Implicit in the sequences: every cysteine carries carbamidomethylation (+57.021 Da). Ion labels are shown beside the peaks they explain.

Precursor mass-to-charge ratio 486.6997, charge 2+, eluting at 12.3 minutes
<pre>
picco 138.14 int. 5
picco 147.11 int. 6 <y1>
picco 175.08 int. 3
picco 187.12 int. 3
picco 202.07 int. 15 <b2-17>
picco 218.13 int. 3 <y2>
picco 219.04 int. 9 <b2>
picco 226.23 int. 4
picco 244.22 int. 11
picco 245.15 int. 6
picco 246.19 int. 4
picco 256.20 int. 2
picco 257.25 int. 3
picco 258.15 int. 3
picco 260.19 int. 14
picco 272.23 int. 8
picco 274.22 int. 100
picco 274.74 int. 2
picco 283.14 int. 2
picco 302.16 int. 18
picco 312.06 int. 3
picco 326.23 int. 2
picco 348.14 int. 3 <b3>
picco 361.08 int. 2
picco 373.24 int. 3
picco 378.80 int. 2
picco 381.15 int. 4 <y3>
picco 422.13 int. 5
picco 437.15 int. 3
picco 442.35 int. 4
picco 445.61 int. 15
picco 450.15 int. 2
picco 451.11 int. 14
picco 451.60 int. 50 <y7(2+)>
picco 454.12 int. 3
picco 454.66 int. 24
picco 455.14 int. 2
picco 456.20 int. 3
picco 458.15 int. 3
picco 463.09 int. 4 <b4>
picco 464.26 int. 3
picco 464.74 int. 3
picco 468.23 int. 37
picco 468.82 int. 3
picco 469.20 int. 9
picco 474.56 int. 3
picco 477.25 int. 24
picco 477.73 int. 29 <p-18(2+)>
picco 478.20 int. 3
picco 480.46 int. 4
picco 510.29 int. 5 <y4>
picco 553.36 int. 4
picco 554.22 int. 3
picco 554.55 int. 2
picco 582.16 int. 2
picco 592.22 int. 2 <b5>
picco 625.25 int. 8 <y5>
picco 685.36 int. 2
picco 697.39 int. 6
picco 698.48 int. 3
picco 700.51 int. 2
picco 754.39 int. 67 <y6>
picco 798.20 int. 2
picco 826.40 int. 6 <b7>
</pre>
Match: AM[Oxidation]EDEYAK (99%)
Mods: oxidation on M2; Chemical formula: C40H61N9O17S; Calculated mass: 971.3906 Da; Precursor mass error: -5.9 ppm; Matched intensity: 35%; Bonds covered: 7 of 7; Protein's organism: Prymnesium parvum; Measured neutral mass: 971.385 Da; Order not fixed by the main ion series: none

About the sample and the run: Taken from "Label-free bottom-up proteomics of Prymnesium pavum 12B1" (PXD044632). The sample comes from Prymnesium parvum. Experimental condition: strain: 12B1; material: lyophilized cell pellet; extract: tryptic peptides (urea/SDS lysate). Protein cleavage by trypsin. Measured on Orbitrap Fusion (CID). Fragment tolerance: 0.5 m/z.